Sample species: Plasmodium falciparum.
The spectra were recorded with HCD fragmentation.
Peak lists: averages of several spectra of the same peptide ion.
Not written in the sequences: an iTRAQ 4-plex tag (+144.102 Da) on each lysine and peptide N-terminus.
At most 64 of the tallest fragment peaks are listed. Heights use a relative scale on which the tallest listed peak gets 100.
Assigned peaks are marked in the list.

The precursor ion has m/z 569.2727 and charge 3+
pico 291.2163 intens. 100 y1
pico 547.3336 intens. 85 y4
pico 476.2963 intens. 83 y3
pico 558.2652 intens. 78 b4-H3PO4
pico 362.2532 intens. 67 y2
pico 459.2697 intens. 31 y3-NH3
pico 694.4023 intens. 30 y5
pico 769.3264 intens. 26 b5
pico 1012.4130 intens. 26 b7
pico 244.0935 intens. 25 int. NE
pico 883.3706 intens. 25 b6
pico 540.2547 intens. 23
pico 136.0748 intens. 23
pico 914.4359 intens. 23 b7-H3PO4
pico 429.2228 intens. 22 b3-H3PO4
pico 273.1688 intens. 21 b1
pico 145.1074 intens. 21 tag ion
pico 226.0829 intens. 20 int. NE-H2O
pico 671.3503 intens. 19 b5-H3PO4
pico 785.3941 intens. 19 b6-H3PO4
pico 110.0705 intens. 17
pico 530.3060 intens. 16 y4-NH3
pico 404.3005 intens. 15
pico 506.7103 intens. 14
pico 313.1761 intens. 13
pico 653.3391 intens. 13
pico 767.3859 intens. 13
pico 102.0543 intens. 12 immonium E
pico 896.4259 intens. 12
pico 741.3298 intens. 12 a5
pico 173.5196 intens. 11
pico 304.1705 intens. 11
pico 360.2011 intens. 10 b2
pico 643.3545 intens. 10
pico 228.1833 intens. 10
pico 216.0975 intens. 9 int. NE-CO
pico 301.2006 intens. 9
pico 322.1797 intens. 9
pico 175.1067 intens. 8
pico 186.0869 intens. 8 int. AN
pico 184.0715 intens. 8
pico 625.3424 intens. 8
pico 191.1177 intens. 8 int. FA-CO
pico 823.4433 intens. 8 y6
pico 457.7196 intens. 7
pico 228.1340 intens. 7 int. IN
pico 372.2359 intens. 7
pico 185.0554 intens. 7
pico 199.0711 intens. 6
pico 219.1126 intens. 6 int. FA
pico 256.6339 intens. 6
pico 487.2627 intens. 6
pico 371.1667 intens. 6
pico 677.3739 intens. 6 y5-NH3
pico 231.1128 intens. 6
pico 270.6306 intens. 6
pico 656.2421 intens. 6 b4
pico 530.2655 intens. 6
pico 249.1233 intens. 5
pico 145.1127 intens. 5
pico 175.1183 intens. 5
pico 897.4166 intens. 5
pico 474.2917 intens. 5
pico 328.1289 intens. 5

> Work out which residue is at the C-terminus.
Lysine (K).

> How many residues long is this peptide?
A total of 12 residues.

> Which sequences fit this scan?
1. QSS[+79.9663]EINEFANAK: 90%
2. QS[+79.9663]SEINEFANAK: 5%
Positional isomers that this scan does not fully resolve.